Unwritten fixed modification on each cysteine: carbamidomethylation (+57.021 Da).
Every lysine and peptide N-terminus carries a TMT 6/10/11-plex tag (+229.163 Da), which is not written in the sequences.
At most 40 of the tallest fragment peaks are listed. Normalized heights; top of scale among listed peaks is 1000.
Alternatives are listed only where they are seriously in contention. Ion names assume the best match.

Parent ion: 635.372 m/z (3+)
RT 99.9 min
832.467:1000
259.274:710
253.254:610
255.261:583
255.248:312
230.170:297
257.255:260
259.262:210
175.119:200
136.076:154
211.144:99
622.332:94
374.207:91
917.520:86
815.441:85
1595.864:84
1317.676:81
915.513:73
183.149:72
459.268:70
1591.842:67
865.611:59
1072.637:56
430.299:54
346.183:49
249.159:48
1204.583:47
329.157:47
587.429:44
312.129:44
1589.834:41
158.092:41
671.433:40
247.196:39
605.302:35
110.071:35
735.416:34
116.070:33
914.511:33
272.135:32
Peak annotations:
  175.12 y1+
  346.18 y3+
  459.27 y4+
  622.33 y5+
  735.42 y6+
  832.47 y7+
  1204.58 y10+
  1317.68 y11+
  587.43 b1+
  1072.64 b5+
  158.09 y1-NH3+
  272.14 y2-NH3+
  329.16 y3-NH3+
  605.30 y5-NH3+
  815.44 y7-NH3+
  374.21 int(PLY)
  136.08 immonium Y
  230.17 intact tag
Leading candidate: KLQEDPLYIGNR (prob. 0.99)
Modified residues: only the fixed ones; Matched intensity: 41%; Bond coverage: 8 of 11; Protein: Malic enzyme (MGAL_10B040490, A0A8B6DP52); Residues: 241-252; Residues the ladder does not order: Q3-D5, G10-N11

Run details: Material from Mytilus galloprovincialis was analysed. The sample: run type: fraction series; material: hemocytes; tmt mix: 5 control and 5 Vibrio splendidus infected pools; fraction: high pH fraction 5. Digestion: trypsin. MS/MS acquired on LTQ Orbitrap Elite.